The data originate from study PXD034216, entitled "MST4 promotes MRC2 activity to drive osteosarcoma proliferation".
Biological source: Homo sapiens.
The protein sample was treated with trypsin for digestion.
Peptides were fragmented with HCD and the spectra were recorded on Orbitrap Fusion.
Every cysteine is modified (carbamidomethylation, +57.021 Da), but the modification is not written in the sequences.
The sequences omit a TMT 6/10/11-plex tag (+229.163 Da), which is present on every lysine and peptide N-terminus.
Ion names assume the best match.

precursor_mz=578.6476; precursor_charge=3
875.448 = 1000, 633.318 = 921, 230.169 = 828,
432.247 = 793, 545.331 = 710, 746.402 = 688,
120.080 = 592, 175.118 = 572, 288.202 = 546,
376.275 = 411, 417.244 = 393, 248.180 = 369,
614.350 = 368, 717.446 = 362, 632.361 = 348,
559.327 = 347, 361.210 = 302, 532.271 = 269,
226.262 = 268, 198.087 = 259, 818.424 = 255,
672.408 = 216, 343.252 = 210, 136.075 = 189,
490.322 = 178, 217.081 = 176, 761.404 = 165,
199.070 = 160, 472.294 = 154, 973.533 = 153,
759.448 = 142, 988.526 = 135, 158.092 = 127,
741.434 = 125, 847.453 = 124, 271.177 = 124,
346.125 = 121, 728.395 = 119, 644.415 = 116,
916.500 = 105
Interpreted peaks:
  158.092 y1-17
  175.118 y1
  199.070 internal SE-18
  217.081 internal SE
  230.169 intact tag
  271.177 y2-17
  288.202 y2
  346.125 internal TDE
  361.210 b1
  417.244 y3
  432.247 b2
  532.271 y4
  545.331 b3
  614.350 b4-18
  632.361 b4
  633.318 y5
  728.395 y6-18
  746.402 y6
  761.404 b5
  818.424 b6
  847.453 a7
  875.448 b7
  916.500 y8
  973.533 y9
  988.526 b8
What it could be:
- MAISEGGLLTDEIR (99%)
PTMs: only the fixed ones
Chemical formula: C71[13C]4H129N18[15N]O25S
Calculated mass: 1732.9232 Da
Error: -1.3 ppm
Intensity explained: 71%
Cleavages seen: 13 of 13
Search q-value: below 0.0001